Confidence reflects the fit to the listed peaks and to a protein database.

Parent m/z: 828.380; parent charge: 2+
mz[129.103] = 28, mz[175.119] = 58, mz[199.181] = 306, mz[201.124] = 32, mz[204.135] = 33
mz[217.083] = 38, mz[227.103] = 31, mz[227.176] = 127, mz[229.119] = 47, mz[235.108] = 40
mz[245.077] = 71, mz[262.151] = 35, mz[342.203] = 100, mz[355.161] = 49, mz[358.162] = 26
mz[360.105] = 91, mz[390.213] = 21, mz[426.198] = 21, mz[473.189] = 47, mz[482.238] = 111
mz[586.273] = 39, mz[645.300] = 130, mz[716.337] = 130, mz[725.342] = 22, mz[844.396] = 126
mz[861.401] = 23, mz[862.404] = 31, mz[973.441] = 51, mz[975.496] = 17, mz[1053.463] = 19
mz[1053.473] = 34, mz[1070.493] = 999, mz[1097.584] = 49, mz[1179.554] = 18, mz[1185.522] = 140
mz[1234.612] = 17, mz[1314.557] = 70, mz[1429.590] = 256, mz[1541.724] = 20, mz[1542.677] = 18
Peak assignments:
| m/z | ion |
|---|---|
| 175.119 | y1 |
| 262.151 | y2 |
| 482.238 | y4 |
| 645.300 | y5 |
| 716.337 | y6 |
| 844.396 | y7 |
| 973.441 | y8 |
| 1070.493 | y9 |
| 1185.522 | y10 |
| 1314.557 | y11 |
| 1429.590 | y12 |
| 1542.677 | y13 |
| 227.176 | b2 |
| 342.203 | b3 |
| 586.273 | b5 |
| 1053.463 | y9-NH3 |
| 199.181 | a2 |
| 201.124 | int LD-CO |
| 217.083 | int DE-CO |
| 227.103 | int PE |
| 229.119 | int LD |
| 235.108 | int AY |
| 245.077 | int DE |
| 355.161 | int PEQ |
| 358.162 | int LDE |
| 360.105 | int DED |
| 426.198 | int PEQA |
| 473.189 | int LDED |
Putative peptide: LLDEDPEQAYGYSR - 99%
Monoisotopic mass: 1654.7475 Da; Share of listed intensity explained: 91%; Bonds covered: 12 of 13; Protein match: Tetratricopeptide repeat protein (SRIMR7_32180, A0ABY3Z947); Species: Streptomyces rimosus; Observed mass: 1654.745 Da; Stretches of unproven order: G11-Y12

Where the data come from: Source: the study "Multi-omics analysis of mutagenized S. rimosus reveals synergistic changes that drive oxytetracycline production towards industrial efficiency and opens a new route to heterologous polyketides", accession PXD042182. The sample originates from Streptomyces rimosus subsp. rimosus. Experimental condition: material: cells. Protein digestion was performed with trypsin. Data acquired on Q Exactive HF. Fragment m/z values are singly charged equivalents where a charge could be assigned, and as recorded otherwise.